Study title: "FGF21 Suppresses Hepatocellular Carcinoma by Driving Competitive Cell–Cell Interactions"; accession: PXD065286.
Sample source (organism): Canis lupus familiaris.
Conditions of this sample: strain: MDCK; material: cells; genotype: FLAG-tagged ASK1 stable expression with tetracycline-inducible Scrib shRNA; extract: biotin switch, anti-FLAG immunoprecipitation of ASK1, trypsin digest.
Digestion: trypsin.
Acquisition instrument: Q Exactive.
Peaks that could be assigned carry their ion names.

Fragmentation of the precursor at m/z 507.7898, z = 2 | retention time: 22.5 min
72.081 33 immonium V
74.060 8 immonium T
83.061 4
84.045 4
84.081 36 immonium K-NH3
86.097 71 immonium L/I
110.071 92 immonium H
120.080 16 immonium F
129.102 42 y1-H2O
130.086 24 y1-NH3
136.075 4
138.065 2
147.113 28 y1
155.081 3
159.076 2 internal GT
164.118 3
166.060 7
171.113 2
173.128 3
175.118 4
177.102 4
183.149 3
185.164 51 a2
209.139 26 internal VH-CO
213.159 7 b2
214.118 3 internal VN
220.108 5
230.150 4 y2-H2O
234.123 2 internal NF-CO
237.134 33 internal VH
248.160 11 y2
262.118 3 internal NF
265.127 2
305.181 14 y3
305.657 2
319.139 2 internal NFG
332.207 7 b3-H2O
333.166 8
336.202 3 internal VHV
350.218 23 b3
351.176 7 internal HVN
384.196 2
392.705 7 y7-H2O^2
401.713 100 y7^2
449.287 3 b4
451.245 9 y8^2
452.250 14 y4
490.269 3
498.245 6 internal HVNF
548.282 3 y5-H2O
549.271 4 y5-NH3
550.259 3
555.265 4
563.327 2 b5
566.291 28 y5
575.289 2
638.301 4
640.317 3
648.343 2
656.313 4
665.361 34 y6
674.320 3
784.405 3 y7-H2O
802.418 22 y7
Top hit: LVHVNFGTK, probability 99%
Elemental formula: C47H75N13O12
Calculated mass: 1013.5658 Da
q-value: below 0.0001
Neutral mass: 1013.565 Da
Order not shown by the fragments: none